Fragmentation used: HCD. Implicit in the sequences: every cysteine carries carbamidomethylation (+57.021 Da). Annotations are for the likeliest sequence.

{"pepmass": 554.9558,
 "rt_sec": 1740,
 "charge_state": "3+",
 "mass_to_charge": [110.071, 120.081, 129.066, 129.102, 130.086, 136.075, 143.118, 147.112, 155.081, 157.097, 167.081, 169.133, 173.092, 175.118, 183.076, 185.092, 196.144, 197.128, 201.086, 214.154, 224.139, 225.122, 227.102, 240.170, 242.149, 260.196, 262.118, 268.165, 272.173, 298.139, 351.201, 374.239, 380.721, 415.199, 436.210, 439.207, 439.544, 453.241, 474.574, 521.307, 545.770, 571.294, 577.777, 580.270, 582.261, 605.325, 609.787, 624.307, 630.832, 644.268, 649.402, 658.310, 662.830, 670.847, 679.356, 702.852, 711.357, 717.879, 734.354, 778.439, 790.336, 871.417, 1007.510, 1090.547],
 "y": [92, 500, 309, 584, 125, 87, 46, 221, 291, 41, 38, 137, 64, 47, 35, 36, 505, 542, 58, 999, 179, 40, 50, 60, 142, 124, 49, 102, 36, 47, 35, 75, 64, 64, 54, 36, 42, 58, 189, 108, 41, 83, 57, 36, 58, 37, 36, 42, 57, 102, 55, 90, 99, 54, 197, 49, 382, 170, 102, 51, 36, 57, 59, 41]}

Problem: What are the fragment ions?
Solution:
147.112: y1
260.196: y2
374.239: y3
521.307: y4
649.402: y5
778.439: y6
1007.510: y8
577.777: y9++
662.830: y11++
711.357: y12++
474.574: y12+++
242.149: b2
129.102: y1-H2O
130.086: y1-NH3
380.721: y6-H2O++
1090.547: y9-CH4SO
630.832: y11-CH4SO++
679.356: y12-CH4SO++
224.139: b2-H2O
225.122: b2-NH3
214.154: a2
155.081: int. PG
262.118: int. FN
268.165: int. IPG
415.199: int. PGIM[+15.9949]
644.268: int. PGIM[+15.9949]ND
120.081: Imm-F

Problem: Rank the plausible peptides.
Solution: QIPGIM[+15.9949]NDEKFNLK - high